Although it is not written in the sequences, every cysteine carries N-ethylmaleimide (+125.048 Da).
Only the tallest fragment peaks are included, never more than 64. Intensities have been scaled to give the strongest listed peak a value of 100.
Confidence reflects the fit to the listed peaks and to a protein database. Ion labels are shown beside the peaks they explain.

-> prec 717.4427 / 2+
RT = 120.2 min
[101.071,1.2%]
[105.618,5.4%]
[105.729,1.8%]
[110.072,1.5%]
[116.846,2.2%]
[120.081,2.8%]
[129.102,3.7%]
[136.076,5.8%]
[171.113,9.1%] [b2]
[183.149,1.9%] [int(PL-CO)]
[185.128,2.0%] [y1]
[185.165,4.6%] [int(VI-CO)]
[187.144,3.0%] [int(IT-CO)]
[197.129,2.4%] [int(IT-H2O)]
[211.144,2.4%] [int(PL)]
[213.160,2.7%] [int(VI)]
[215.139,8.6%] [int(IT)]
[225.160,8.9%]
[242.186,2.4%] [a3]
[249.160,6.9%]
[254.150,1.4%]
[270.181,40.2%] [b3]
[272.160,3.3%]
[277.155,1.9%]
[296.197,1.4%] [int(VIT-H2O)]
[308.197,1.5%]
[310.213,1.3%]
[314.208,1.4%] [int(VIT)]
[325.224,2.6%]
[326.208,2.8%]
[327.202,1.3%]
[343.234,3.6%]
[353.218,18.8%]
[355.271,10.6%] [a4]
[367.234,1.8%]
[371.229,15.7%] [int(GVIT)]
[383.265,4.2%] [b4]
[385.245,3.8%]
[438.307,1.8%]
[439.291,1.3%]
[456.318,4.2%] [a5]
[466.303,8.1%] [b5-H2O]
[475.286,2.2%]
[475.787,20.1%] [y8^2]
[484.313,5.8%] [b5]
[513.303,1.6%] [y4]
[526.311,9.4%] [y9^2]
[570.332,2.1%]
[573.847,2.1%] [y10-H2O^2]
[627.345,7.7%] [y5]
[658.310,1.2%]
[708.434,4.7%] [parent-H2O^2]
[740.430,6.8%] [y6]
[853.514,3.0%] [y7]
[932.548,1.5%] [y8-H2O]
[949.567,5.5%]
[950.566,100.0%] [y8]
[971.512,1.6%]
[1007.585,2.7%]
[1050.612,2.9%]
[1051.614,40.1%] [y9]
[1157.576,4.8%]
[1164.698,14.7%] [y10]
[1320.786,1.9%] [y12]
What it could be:
1) IGVITPLINTNLR(+10) [99%]
Modifications: a heavy SILAC label on R13 | Calculated monoisotopic mass: 1432.8641 Da | Share of listed intensity explained: 76% | Cleavages seen: 10 of 12 | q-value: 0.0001 | Neutral mass: 1432.871 Da | Stretches of unproven order: T10-L12

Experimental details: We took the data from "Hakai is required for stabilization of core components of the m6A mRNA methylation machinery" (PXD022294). The sample derives from Drosophila melanogaster. Sample conditions: strain: S2R+; material: cells; silac mix: Hakai knockdown (heavy) vs lacZ control knockdown (light), forward. The protein sample was treated with trypsin for digestion. Peptides were fragmented with HCD and the spectra were recorded on Q Exactive Plus.